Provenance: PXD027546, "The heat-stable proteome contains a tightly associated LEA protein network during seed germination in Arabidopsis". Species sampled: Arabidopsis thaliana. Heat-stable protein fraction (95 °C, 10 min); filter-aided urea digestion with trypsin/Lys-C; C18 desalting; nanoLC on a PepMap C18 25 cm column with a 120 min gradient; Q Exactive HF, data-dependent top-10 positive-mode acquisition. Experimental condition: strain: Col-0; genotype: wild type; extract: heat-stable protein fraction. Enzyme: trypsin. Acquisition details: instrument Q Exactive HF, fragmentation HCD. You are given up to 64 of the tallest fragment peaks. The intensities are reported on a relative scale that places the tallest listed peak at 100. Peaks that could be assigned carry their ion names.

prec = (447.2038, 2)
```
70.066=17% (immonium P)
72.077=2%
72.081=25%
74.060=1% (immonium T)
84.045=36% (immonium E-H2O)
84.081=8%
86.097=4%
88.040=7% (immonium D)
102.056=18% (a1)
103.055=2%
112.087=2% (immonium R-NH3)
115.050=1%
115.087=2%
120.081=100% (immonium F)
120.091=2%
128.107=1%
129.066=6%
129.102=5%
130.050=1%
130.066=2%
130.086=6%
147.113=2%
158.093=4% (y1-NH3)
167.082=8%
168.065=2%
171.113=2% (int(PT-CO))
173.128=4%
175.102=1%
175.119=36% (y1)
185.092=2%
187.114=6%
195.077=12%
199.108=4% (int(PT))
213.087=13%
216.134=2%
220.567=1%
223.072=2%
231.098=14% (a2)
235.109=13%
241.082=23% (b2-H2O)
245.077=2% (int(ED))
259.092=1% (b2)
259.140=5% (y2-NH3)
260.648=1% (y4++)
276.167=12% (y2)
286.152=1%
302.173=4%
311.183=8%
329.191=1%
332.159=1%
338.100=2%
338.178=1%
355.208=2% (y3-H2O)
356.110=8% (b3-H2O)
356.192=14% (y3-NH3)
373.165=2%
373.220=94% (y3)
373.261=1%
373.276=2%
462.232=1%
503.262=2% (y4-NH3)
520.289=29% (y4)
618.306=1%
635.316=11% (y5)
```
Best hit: EEDFPTR
Est. probability: 0.99
PTMs: none
Molecular formula: C38H56N10O15
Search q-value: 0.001
Neutral mass: 892.393 Da
Residues the ladder does not order: none